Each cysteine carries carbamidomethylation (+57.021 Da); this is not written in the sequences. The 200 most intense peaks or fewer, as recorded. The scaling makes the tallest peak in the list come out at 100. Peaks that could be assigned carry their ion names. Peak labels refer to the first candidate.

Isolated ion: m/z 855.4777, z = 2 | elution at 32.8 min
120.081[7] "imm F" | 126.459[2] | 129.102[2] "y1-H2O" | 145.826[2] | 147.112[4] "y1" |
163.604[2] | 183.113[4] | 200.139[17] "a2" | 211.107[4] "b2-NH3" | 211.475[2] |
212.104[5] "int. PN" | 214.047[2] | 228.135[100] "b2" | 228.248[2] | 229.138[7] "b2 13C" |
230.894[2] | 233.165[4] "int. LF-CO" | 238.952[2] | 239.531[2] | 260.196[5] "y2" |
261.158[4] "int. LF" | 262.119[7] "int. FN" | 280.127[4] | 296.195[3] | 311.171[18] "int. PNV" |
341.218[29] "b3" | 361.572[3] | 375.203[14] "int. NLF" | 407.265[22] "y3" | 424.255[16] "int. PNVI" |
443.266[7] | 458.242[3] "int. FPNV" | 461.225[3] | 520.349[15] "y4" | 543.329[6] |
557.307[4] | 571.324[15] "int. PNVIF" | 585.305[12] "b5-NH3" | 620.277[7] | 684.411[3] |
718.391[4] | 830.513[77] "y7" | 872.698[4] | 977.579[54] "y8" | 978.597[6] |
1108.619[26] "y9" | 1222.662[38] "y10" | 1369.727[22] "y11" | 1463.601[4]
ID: INLFNMFPNVIFLK
Reliability: 0.65
Also possible: INLFNMFPNVIFIK - 0.35
These differ only by I and L, which have the same mass.
Precursor neutral mass: 1708.941 Da

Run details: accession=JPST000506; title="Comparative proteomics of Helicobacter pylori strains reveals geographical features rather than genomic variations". Recorded for this sample: organism: Helicobacter pylori. The digesting enzyme was trypsin.